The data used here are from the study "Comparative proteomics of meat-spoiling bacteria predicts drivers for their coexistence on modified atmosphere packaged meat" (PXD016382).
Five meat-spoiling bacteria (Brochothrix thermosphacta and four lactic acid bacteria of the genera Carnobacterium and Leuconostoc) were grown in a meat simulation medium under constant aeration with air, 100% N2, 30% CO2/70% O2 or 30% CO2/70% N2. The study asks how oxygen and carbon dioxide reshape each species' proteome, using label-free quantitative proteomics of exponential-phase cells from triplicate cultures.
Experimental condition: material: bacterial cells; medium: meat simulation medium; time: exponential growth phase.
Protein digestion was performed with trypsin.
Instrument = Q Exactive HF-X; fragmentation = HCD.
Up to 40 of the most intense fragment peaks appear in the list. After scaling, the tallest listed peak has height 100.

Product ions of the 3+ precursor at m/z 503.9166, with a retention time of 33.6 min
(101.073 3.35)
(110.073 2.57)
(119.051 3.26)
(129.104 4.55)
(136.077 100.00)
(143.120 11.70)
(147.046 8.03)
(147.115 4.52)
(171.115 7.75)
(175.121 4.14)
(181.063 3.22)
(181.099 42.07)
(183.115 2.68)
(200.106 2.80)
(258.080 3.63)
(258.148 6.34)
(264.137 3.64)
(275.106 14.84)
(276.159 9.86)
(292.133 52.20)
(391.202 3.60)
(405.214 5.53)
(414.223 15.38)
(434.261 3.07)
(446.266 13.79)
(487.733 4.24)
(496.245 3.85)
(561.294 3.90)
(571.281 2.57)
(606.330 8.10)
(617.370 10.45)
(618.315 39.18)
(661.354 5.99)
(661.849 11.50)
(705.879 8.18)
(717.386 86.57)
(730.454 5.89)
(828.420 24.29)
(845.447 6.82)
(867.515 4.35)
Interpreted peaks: 175.121 [y1+ +R], 110.073 [Imm-H]
Possible identities:
1. TGTGTHSLFGTQM[Oxidation]R - 0.45